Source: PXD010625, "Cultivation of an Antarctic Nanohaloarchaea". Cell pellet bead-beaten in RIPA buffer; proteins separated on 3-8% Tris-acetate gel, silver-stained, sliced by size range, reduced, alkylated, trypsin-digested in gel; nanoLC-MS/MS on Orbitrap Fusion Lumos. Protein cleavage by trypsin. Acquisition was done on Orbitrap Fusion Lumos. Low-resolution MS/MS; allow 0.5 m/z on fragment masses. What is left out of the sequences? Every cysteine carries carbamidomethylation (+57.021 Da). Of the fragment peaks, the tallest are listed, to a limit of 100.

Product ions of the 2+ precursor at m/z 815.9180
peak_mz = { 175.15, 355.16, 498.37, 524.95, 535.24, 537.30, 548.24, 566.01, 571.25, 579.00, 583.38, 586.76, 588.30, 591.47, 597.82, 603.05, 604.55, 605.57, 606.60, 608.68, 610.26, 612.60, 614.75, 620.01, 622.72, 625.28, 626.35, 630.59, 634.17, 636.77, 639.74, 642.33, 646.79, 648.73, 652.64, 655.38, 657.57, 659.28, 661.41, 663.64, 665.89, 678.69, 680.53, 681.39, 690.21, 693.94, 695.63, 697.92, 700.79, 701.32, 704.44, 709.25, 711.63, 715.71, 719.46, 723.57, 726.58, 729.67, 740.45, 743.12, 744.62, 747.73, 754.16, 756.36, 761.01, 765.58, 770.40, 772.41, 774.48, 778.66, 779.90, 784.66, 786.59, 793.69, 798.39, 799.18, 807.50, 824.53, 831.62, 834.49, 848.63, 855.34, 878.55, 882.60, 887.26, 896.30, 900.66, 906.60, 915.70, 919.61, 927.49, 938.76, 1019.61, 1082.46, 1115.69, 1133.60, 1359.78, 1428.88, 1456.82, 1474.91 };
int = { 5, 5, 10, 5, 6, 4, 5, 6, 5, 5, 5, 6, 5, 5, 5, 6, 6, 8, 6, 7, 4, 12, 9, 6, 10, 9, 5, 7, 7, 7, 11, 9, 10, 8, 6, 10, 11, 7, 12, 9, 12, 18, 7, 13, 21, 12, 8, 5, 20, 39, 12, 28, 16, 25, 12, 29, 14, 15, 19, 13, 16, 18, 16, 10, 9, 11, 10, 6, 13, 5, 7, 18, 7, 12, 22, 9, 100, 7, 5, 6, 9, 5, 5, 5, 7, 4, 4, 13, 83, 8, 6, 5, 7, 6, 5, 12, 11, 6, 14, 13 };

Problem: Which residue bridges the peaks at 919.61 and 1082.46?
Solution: Peak-to-peak difference 162.85; matches tyrosine (Y), residue mass 163.06.

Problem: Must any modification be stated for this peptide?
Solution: No, nothing to report.

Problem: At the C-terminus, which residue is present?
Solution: Arginine [R].

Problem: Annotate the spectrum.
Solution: y(1) (175.15), y(8) (882.60), y(9) (1019.61), y(10) (1133.60), y(12)^2+ (681.39), y(13) (1474.91), b(4) (498.37), b(7) (848.63), b(8) (919.61), b(9) (1082.46), b(13) (1456.82)

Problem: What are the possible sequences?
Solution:
#1 RLVENHVAYTGSER [confident]